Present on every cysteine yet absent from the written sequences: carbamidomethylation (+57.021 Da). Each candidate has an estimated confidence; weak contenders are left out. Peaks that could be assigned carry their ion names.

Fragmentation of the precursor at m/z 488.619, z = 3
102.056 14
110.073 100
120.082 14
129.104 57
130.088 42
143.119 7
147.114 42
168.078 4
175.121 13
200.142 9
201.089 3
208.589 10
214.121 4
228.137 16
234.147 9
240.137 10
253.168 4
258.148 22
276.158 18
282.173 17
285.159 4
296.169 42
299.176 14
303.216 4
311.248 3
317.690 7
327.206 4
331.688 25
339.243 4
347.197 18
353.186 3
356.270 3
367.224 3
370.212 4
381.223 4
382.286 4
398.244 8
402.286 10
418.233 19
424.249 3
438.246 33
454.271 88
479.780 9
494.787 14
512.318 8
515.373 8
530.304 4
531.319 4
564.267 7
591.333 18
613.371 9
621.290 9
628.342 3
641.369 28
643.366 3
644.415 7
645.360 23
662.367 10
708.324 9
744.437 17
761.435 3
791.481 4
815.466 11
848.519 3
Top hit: unidentified
Neutral mass: 1462.835 Da

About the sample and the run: This sample is of Borreliella burgdorferi origin. Experimental condition: strain: B31; time: stationary phase; method: Q Exactive.